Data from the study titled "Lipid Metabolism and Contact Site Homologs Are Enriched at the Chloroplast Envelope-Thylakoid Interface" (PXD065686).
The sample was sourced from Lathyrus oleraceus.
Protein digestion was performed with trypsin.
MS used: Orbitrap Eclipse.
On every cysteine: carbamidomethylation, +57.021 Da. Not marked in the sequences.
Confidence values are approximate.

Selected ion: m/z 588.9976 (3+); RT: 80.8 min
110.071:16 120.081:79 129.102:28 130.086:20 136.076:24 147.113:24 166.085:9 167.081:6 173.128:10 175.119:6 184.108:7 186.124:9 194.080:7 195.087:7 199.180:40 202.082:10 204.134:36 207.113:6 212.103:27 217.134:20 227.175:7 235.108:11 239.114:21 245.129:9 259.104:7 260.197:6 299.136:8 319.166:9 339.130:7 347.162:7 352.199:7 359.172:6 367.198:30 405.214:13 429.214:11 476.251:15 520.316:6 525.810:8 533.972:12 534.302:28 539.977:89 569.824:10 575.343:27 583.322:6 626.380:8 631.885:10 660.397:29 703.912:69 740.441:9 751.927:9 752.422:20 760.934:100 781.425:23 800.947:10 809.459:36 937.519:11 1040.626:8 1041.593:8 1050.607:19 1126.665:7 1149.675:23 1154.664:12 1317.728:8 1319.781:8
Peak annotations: 760.934 y14++ | 539.977 y15+++ | 120.081 Imm-F | 703.912 y13++ | 809.459 y15++ | 204.134 y2 | 367.198 y3 | 660.397 y12++ | 129.102 y1-H2O | 212.103 PN internal | 575.343 y10++ | 136.076 Imm-Y | 147.113 y1 | 781.425 y7 | 1149.675 y10 | 217.134 a2 | 130.086 y1-NH3 | 752.422 y14-NH3++ | 1050.607 y9 | 937.519 y8 | 569.824 b11++ | 631.885 y11++ | 202.082 NS internal | 186.124 y2-H2O | 245.129 b2 | 751.927 y14-H2O++ | 525.810 y9++ | 299.136 PNS internal | 1319.781 y12 | 259.104 NSG internal | 184.108 PN-CO internal | 359.172 b3 | 583.322 precursor-NH3+++
First choice: FPNSGIVLRPGFIYGK
Estimated probability: 0.99
Elemental formula: C85H129N21O20; Precursor error: -0.7 ppm; Intensity explained: 72%; Cleavages seen: 13 of 15; Source protein: NAD(P)-binding domain-containing protein (KIW84_024032, A0A9D4YFR8); Species: Pisum sativum; Precursor neutral mass: 1763.971 Da; Residues the ladder does not order: P10-G11, F12-I13